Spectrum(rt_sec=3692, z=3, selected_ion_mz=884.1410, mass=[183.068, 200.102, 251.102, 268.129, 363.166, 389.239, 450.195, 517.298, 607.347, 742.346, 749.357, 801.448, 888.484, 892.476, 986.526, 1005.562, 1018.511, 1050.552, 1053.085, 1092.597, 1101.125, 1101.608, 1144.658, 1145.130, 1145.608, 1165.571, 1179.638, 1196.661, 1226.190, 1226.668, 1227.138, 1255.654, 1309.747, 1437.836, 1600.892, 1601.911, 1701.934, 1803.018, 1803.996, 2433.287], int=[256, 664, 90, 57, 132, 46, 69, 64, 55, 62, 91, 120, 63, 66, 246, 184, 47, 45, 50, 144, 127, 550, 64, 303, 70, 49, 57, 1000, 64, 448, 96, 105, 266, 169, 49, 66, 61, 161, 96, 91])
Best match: AQYSPSTITTYKLPLGQGQVQLEK
Estimated probability: 99%
PTMs: none | Calculated monoisotopic mass: 2649.4014 Da | Error: -0.1 ppm | Backbone bonds with an ion: 13 of 23 | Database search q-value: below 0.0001 | From protein: 6-phosphogluconolactonase (SMACR_07732, A0A8S8ZMK4) | Species: Sordaria macrospora | Observed mass: 2649.401 Da | Peptide ends: one end was not made by the enzyme | Residues the ladder does not order: A1-Q2, P5-I8, P14-L15, G16-Q17, G18-V20, L22-K24
Labelled peaks: 200.102: b2+ | 251.102: int YS | 363.166: b3+ | 389.239: y3+ | 450.195: b4+ | 517.298: y4+ | 801.448: y7+ | 986.526: y9+ | 1092.597: y20-NH3++ | 1101.125: y20++ | 1179.638: y11-NH3+ | 1196.661: y11+ | 1309.747: y12+ | 1437.836: y13+ | 1600.892: y14+ | 1701.934: y15+ | 1803.018: y16+ | 2433.287: y22-H2O+

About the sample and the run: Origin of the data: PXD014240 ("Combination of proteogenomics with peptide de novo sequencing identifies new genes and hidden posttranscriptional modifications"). organism=Sordaria macrospora. Conditions of this sample: strain: R19027 (wild type); genotype: wild type; genome: PRJNA391581; material: mycelium; time: 7 days; medium: BMM liquid medium; method: trypsin digestion, pH 8. Digested with trypsin.